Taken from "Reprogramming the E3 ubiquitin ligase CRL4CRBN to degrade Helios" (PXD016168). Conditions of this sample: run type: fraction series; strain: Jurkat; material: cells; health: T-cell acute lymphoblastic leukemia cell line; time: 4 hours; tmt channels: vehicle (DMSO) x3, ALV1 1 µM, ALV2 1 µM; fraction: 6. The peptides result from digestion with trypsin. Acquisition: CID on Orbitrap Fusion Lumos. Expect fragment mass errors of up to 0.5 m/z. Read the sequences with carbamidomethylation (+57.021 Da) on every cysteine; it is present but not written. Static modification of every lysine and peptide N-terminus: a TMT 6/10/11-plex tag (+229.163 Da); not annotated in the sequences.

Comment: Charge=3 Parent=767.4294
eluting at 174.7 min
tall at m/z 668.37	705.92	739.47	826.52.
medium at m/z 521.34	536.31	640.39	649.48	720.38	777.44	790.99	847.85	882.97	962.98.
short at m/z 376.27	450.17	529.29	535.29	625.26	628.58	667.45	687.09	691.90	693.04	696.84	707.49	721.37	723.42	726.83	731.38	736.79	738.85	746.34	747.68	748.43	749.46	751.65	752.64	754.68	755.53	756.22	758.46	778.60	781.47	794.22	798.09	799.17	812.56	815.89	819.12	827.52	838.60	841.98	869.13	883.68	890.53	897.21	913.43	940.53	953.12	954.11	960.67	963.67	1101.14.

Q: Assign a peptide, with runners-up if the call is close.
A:
1) HENITTAATEIIGAICK	high

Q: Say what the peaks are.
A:
- 376.27: y1
- 536.31: y2
- 640.39: b10-H2O++
- 649.48: y3 or b10++
- 705.92: b11++
- 720.38: y4
- 721.37: y4 13C
- 723.42: b4
- 777.44: y5
- 778.60: y5 13C
- 790.99: b13++
- 826.52: b14++
- 882.97: b15++
- 890.53: y6
- 962.98: b16++

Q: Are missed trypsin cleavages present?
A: No, none.